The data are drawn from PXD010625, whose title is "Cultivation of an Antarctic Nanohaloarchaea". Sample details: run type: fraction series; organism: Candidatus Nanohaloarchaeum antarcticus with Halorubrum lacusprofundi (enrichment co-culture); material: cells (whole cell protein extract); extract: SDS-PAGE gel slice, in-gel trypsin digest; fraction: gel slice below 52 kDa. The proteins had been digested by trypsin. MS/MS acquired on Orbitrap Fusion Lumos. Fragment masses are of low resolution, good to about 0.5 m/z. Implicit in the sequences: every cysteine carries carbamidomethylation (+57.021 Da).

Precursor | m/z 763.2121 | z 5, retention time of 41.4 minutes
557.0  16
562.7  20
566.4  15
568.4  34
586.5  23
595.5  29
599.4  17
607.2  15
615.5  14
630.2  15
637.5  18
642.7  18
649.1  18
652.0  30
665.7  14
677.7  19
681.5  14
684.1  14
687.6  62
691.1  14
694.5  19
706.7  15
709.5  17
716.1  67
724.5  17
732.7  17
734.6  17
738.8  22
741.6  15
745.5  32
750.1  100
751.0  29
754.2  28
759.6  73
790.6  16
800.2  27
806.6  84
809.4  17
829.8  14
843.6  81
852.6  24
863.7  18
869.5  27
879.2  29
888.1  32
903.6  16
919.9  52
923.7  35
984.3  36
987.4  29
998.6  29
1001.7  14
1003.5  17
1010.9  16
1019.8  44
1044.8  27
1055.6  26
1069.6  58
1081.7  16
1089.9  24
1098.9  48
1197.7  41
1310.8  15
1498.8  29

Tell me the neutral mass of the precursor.
(m/z − 1.00728) × 5 = 3811.024 Da.

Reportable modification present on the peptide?
No modifications to list.

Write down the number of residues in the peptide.
36 residues in total.

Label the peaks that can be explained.
mz,ion
568.4,y4
681.5,y5
869.5,y7
998.6,y8
1069.6,y9
1197.7,y10
599.4,y10++
1310.8,y11
706.7,y12++
1498.8,y13
750.1,y13++
806.6,y14++
984.3,y17++
1019.8,y18++
1098.9,y20++
595.5,b11++
652.0,b12++
687.6,b13++
716.1,b14++
852.6,b17++
888.1,b18++
923.7,b19++
879.2,b18-H2O++
566.4,a5
1044.8,b21++ or b31+++

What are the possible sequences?
VEEVHPRGALTIAGSVSAAQNLISTLKAETSLYETR
ID confidence: confident

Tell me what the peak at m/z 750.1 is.
The signal at m/z 750.1 is annotated y13++: the last 13 residues (STLKAETSLYETR), charge 2+.

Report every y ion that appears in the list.
y4, y5, y7, y8, y9, y10, y11, y12, y13, y14, y17, y18 and y20.

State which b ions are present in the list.
b11, b12, b13, b14, b17, b18 and b19.